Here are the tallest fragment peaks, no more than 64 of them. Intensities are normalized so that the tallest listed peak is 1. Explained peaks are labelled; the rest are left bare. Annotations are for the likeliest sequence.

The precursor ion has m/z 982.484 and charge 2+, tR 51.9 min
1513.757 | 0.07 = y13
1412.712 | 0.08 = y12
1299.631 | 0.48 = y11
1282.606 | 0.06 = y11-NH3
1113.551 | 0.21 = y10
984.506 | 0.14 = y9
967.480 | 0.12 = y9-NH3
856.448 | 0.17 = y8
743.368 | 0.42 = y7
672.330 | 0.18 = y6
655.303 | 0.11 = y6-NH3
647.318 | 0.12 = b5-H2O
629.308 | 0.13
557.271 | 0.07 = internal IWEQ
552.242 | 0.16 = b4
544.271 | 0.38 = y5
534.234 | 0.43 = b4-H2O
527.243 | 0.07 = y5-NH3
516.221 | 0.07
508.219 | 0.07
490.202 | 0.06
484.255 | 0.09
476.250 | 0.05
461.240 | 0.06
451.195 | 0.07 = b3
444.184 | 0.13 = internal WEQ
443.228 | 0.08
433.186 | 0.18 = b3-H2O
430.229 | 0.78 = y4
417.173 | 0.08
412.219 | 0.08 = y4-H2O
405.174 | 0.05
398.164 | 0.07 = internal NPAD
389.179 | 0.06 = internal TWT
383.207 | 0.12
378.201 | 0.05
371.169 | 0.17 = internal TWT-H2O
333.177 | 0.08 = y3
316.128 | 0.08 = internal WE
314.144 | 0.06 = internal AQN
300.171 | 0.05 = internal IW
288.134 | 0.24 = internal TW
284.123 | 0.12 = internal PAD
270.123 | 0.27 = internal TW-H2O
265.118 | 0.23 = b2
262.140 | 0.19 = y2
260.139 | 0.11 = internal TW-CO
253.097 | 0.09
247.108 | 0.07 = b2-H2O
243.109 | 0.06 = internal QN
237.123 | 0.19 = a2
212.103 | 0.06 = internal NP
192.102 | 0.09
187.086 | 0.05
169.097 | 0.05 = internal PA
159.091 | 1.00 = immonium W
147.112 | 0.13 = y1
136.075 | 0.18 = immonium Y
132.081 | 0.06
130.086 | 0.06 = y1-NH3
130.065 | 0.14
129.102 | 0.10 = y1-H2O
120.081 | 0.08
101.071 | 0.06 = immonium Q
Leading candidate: YTWTIWEQIAQNPADK 99%
Modifications: none
Monoisotopic mass: 1962.9476 Da
Share of listed intensity explained: 85%
Backbone bonds with an ion: 14 of 15
Observed mass: 1962.953 Da
Order taken from the database: Y1-T2

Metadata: The sample comes from Prorocentrum donghaiense. The sample: material: cells (field phytoplankton); setting: coastal sea, dinoflagellate bloom area; extract: tryptic peptides, high-pH reversed-phase fraction. The digestion used trypsin. Instrument: Q Exactive HF; fragmentation: HCD.